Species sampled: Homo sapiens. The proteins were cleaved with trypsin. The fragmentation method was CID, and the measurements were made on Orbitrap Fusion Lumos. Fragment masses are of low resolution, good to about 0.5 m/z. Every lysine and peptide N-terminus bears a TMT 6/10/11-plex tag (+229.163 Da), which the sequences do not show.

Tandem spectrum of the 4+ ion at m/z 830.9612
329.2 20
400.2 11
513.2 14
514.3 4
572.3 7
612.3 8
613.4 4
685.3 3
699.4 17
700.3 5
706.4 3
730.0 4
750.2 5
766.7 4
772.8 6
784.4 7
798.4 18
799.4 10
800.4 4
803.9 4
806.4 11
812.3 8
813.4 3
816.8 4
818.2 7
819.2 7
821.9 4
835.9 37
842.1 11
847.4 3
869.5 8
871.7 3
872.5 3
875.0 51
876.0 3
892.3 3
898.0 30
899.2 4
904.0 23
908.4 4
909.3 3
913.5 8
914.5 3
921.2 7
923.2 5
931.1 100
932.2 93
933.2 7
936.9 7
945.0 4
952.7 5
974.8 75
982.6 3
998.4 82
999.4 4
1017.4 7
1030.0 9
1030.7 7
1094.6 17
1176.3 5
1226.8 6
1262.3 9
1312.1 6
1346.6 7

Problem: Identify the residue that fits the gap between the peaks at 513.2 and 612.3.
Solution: Here the gap is 99.1, a match for valine (V) with its residue mass of 99.1.

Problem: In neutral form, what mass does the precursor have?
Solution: 3319.816 Da, where the mass equals 4 times (m/z − 1.00728).

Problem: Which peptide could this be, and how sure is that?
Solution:
#1 VGWLVEWQDYKPVEYTAVSVLAGPR, confident, 99%

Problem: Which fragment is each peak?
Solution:
329.2: b1 or y3
400.2: y4
513.2: y5
514.3: y5 M+1
572.3: b3
612.3: y6
685.3: b4
699.4: y7
700.3: y7 M+1
730.0: y14^2
784.4: b5
798.4: y8
799.4: y8 M+1
869.5: y9
908.4: y15^2
913.5: b6
914.5: b6 M+1
998.4: y24^3
1030.0: b13^2
1094.6: b14^2
1176.3: b15^2
1226.8: b16^2
1262.3: b17^2